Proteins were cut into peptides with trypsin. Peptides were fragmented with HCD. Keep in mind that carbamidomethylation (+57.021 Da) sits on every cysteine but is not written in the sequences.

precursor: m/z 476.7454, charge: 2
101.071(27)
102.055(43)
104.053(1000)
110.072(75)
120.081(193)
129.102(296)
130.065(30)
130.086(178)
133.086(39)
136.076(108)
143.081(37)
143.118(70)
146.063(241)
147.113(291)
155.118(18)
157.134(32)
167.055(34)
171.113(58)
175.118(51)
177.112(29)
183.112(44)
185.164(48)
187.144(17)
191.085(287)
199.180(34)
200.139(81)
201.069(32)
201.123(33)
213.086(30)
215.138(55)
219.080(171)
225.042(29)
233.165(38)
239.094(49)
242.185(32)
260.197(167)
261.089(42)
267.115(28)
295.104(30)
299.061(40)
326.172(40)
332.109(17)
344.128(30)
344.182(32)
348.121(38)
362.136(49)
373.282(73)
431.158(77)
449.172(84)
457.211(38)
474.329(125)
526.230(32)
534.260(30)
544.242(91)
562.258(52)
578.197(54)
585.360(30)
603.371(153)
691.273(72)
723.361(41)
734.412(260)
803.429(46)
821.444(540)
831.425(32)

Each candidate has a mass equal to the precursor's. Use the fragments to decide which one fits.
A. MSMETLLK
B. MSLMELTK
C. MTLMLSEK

A

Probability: 0.99
Fragment assignments: 147.113 y1 +K, 260.197 y2 +L, 373.282 y3 +L, 474.329 y4 +T, 603.371 y5 +E, 734.412 y6 +M, 821.444 y7 +S, 219.080 b2 +MS, 129.102 y1-H2O, 130.086 y1-NH3, 242.185 y2-H2O, 585.360 y5-H2O, 803.429 y7-H2O, 201.069 b2-H2O, 332.109 b3-H2O, 191.085 a2, 187.144 internal TL-CO, 215.138 internal TL, 261.089 internal ME, 326.172 internal ETL-H2O, 344.128 internal MET-H2O, 344.182 internal ETL, 348.121 internal SME, 362.136 internal MET, 449.172 internal SMET, 102.055 imm. E, 104.053 imm. M